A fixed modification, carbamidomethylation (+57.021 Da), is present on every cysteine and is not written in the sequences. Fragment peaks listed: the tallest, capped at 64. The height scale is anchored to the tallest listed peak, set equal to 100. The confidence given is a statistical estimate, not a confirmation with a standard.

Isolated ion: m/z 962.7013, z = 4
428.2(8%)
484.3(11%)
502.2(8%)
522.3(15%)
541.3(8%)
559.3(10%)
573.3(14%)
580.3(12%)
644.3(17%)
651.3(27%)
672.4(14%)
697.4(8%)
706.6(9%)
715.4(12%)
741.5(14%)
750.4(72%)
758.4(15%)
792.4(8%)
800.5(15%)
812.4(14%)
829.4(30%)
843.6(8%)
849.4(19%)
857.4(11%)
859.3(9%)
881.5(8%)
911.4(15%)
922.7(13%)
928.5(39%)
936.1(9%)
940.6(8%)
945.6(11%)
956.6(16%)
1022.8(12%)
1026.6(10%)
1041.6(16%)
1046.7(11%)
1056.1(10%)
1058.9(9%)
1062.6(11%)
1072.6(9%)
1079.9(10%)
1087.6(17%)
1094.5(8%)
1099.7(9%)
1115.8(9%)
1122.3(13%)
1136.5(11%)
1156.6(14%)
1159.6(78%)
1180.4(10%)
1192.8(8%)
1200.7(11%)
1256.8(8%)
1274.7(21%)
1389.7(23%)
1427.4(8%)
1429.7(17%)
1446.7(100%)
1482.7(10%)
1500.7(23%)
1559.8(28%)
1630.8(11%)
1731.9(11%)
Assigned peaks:
mz,ion
522.3,y4
651.3,y5 +E
750.4,y6 +V
849.4,y7 +V
1062.6,y9 +VN
1159.6,y10 +P
580.3,y10++
1274.7,y11 +D
1389.7,y12 +D
1446.7,y13 +G
1559.8,y14 +I
1630.8,y15 +A
1731.9,y16 +T
573.3,b6
644.3,b7 +A
758.4,b8 +N
829.4,b9 +A
928.5,b10 +V
1041.6,b11 +L
1156.6,b12 +D
1429.7,b15 +GTD
1500.7,b16 +A
922.7,b19++ +VML
911.4,b10-NH3
1482.7,b16-H2O
1192.8,b25-H2O++
Candidate peptides:
  AEASDVANAVLDGTDAVMLSGETAIGDDPVNVVETMDR - confident
Error: -0.4 ppm
Bond coverage: 22 of 37
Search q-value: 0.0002
Neutral mass: 3846.776 Da
Order not fixed by the main ion series: A1-V6, G13-D15, V17-L19, S20-E22, V30-N31, T35-R38

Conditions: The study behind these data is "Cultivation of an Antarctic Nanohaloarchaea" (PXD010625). Recorded for this sample: run type: fraction series; organism: Candidatus Nanohaloarchaeum antarcticus with Halorubrum lacusprofundi (enrichment co-culture); material: cells (whole cell protein extract); extract: SDS-PAGE gel slice, in-gel trypsin digest; fraction: gel slice 52-95 kDa. Proteolysis was carried out with trypsin. The mass spectrometer was Orbitrap Fusion Lumos. The fragment scans are low resolution (about ±0.5 m/z).